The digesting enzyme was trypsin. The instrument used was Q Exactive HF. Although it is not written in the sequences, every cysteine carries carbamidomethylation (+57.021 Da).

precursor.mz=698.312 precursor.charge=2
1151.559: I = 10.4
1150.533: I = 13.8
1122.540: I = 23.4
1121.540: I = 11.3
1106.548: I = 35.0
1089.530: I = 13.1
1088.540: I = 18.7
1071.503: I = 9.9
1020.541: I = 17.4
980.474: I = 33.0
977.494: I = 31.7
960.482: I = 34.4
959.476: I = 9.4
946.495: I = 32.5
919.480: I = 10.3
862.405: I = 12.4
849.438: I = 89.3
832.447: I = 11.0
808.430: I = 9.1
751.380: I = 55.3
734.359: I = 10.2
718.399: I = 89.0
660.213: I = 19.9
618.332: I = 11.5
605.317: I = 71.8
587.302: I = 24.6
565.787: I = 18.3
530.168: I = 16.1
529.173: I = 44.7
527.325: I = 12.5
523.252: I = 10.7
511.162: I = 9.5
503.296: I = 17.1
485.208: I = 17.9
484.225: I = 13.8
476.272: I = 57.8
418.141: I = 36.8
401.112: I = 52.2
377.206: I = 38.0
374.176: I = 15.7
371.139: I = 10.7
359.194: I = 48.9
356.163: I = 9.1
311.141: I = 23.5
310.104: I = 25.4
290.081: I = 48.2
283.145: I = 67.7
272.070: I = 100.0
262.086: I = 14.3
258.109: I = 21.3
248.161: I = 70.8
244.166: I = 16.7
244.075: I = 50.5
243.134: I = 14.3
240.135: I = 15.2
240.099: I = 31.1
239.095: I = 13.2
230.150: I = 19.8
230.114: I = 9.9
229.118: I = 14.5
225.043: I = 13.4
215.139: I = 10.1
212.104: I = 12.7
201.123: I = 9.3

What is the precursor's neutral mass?
M = (m/z − 1.00728) × 2 = 1394.609 Da.

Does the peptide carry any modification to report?
No reportable modification.

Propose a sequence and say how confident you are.
ECEQMLEVETK
Reliability: 99%

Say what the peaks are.
201.123 [int. EV-28], 215.139 [int. LE-28], 229.118 [int. EV], 230.114 [int. EQ-28], 230.150 [y(2)-18], 240.099 [int. EQ-18], 243.134 [int. LE], 248.161 [y(2)], 258.109 [int. EQ], 262.086 [a(2)], 272.070 [b(2)-18], 290.081 [b(2)], 356.163 [int. MLE-18], 359.194 [y(3)-18], 374.176 [int. MLE], 377.206 [y(3)], 401.112 [b(3)-18], 418.141 [int. CEQ], 476.272 [y(4)], 529.173 [b(4)-18], 587.302 [y(5)-18], 605.317 [y(5)], 660.213 [b(5)-18], 718.399 [y(6)], 849.438 [y(7)], 959.476 [y(8)-18], 960.482 [y(8)-17], 977.494 [y(8)], 1088.540 [y(9)-18], 1089.530 [y(9)-17], 1106.548 [y(9)]

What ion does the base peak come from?
m/z 272.070 is b(2)-18: the first 2 residues (EC), charge 1+ after loss of water.

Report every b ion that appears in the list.
b2.

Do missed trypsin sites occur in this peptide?
None present.

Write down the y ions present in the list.
y2, y3, y4, y5, y6, y7, y8 and y9.